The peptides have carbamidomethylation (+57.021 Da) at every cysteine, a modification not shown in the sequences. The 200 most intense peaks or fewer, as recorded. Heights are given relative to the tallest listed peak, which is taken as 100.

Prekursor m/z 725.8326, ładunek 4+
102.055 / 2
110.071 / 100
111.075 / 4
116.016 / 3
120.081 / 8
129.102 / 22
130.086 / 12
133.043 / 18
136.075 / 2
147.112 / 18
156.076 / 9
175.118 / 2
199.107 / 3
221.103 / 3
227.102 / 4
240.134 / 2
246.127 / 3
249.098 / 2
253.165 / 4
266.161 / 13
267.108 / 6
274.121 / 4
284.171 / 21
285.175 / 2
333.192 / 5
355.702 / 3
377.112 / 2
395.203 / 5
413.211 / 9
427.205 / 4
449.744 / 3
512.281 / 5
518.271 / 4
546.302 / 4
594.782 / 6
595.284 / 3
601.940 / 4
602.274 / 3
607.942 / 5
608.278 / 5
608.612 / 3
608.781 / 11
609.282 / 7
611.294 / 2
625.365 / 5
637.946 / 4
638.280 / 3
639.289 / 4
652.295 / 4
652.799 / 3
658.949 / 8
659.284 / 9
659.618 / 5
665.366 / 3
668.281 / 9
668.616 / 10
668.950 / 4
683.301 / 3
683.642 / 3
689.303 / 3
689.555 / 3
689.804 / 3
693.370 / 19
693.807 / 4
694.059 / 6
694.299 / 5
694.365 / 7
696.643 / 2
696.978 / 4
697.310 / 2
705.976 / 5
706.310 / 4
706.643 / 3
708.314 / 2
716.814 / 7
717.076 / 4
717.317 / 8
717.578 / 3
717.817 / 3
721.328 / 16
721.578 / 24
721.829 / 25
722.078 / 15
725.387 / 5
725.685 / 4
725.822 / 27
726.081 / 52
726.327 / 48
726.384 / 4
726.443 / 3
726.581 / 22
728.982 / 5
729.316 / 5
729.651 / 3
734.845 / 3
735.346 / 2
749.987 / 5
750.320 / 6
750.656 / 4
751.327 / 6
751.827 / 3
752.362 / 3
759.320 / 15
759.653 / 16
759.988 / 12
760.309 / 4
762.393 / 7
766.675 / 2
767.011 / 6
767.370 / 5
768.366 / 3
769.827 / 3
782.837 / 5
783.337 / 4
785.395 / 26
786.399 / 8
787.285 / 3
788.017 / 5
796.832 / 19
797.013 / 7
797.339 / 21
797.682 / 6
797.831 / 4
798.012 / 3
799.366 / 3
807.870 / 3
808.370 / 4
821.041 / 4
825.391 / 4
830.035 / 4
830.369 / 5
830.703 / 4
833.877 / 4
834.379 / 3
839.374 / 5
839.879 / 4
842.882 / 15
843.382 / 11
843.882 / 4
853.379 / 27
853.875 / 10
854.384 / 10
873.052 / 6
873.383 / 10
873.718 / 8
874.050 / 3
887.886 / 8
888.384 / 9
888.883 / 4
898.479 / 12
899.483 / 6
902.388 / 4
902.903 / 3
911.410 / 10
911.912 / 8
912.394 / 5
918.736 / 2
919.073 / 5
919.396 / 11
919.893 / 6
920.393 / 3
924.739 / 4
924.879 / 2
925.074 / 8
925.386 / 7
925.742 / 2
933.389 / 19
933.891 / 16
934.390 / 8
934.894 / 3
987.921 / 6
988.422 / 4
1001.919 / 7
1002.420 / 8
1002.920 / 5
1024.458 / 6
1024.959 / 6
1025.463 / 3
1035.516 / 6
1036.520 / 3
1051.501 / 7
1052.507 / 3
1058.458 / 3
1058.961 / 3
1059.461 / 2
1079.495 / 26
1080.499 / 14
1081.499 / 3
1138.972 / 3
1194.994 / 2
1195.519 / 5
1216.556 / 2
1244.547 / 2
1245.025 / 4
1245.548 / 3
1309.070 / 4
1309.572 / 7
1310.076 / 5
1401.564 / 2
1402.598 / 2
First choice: LREFFCPEHSECICHICLVEHK - 99%
Modified residues: only the fixed ones
Molecular formula: C125H190N36O36S4
Precursor mass error: -0.5 ppm
Protein: E3 ubiquitin/ISG15 ligase TRIM25 (TRIM25, Q14258)
Position in protein: 163-184
Measured neutral mass: 2899.301 Da
Residues whose order the peaks leave open: L1-F4, P7-E8
Marked peaks: imm E 102.06; imm H 110.07; imm H M+1 111.08; imm F 120.08; y1-H2O 129.10; y1-NH3 130.09; imm C(cam) 133.04; y1 147.11; internal PE-CO 199.11; internal PE 227.10; internal CI-CO 246.13; internal EH-H2O 249.10; b2-NH3 253.17; y2-H2O 266.16; internal EH 267.11; internal CI 274.12; y2 284.17; y2 M+1 285.18; internal SEC 377.11; y3-H2O 395.20; y3 413.21; b6++ 427.21; y7++ 449.74; y4 512.28; y8++ 518.27; b4 546.30; y14+++ 607.94; y14+++ M+1 608.28; y14+++ M+2 608.61; b9++ 608.78; b9++ M+1 609.28; y5 625.37; b10++ 652.30; b10++ M+1 652.80; b15+++ 668.28; b15+++ M+1 668.62; b15+++ M+2 668.95; y16+++ 683.30; b5 693.37; b16+++ 705.98; b16+++ M+1 706.31; b16+++ M+2 706.64; b11++ 716.81; b11++ M+1 717.32; b11++ M+2 717.82; precursor-H2O++++ 721.33; precursor-NH3++++ 721.58; precursor-NH3++++ M+1 721.83; precursor-NH3++++ M+2 722.08; y11++ 734.85; y11++ M+1 735.35; b17+++ 759.32; b17+++ M+1 759.65; b17+++ M+2 759.99; y6 785.40; y6 M+1 786.40; b12++ 796.83; b18+++ 797.01; b12++ M+1 797.34; y12++ 799.37; b19+++ 830.04; b19+++ M+1 830.37; b19+++ M+2 830.70; y13-H2O++ 833.88; y13-H2O++ M+1 834.38; y13++ 842.88; y13++ M+1 843.38; y13++ M+2 843.88; b13++ 853.38; b13++ M+1 853.88; b13++ M+2 854.38; b20+++ 873.05; b20+++ M+1 873.38; b20+++ M+2 873.72; b20+++ M+3 874.05; y7 898.48; y7 M+1 899.48; y14-NH3++ 902.90; y14++ 911.41; y14++ M+1 911.91; b21+++ 918.74; b21+++ M+1 919.07; b14-NH3++ 924.88; b14++ 933.39; b14++ M+1 933.89; b14++ M+2 934.39; b14++ M+3 934.89; b15++ 1001.92; b15++ M+1 1002.42; b15++ M+2 1002.92; y16++ 1024.46; y16++ M+1 1024.96; y16++ M+2 1025.46; a8 1051.50; a8 M+1 1052.51; b16++ 1058.46; b16++ M+1 1058.96; b16++ M+2 1059.46; b8 1079.50; b8 M+1 1080.50; b8 M+2 1081.50; b9 1216.56; b19++ 1244.55; b20++ 1309.07; b20++ M+1 1309.57; b20++ M+2 1310.08

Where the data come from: In terms of species, the sample is from Homo sapiens. Conditions of this sample: material: right atrium biopsy; clinical group: mitral valve regurgitation; fraction: 3. The protease here was trypsin. Spectra from Q Exactive, fragmentation method HCD.